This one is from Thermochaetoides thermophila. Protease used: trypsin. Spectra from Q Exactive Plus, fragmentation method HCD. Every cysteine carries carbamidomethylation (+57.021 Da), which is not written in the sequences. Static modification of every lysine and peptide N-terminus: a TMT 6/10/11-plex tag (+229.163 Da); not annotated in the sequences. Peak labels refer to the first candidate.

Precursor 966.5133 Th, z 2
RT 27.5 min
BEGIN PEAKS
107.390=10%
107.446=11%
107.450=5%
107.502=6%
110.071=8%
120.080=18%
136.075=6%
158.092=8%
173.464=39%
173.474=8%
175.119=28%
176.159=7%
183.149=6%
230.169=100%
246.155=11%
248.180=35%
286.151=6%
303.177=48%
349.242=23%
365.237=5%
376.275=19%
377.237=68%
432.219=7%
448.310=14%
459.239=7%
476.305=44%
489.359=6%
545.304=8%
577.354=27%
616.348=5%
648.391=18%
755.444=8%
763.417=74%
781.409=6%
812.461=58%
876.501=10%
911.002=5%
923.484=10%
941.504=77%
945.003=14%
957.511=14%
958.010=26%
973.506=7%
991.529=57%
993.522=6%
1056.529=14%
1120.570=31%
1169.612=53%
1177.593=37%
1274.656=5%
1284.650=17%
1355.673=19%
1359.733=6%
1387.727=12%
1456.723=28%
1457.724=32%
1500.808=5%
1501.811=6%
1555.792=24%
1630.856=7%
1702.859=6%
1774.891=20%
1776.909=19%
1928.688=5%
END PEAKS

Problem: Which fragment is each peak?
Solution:
y1: 175.119
y2: 303.177
y3: 432.219
y4: 545.304
y6: 755.444
y7: 812.461
y8: 941.504
y9: 1056.529
y10: 1169.612
y11: 1284.650
y12: 1355.673
y13: 1456.723
y14: 1555.792
b1: 377.237
b2: 476.305
b3: 577.354
b4: 648.391
b5: 763.417
b6: 876.501
b7: 991.529
b8: 1120.570
b9: 1177.593
b11: 1387.727
b12: 1500.808
y1-NH3: 158.092
y2-NH3: 286.151
y8-H2O: 923.484
a1: 349.242
a2: 448.310
a11: 1359.733
precursor-H2O^2: 957.511
precursor-NH3^2: 958.010
imm F: 120.080
intact tag: 230.169
y13 M+1: 1457.724
b12 M+1: 1501.811

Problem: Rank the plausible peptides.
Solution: FVTADLDEGPIIEQR (99%)

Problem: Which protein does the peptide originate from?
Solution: Formyltetrahydrofolate deformylase-like protein (CTHT_0010500, G0S0M1, Chaetomium thermophilum), residues 223 to 237.

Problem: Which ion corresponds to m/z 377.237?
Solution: The peak at m/z 377.237 is the ion b1, which here means the first residue (F), charge 1+.

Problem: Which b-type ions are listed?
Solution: b1, b2, b3, b4, b5, b6, b7, b8, b9, b11 and b12.

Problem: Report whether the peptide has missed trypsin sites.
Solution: No.